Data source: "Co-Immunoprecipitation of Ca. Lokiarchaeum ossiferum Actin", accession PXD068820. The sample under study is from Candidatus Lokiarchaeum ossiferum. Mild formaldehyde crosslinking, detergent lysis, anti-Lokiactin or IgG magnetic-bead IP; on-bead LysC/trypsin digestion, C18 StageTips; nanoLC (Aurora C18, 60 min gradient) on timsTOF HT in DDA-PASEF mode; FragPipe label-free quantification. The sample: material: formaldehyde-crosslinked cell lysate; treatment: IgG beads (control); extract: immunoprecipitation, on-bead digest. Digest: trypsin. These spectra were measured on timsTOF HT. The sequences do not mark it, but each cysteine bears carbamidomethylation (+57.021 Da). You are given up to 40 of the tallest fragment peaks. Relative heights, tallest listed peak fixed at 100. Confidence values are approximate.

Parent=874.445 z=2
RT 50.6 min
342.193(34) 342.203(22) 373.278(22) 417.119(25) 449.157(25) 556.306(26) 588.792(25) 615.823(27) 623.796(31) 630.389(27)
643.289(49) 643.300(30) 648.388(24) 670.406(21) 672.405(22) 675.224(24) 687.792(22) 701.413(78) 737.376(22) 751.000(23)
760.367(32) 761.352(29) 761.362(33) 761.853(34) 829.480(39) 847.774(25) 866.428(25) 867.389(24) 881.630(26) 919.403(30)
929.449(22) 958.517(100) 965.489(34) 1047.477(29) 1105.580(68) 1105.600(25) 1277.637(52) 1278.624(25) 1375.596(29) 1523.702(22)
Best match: LIDEGDFEQAQELIK 99%
Mods: none | Elemental formula: C77H122N18O28 | Explained intensity: 47% | Bond coverage: 9 of 14 | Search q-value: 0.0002 | Order taken from the database: G5-D6, Q11-E12, L13-K15
What each peak is:
* 342.203 = b3
* 373.278 = y3
* 630.389 = y5
* 643.289 = b6
* 701.413 = y6
* 761.352 = y13 2+
* 761.853 = y13 2+ 13C
* 829.480 = y7
* 919.403 = b8
* 958.517 = y8
* 1047.477 = b9
* 1105.580 = y9
* 1277.637 = y11
* 1375.596 = b12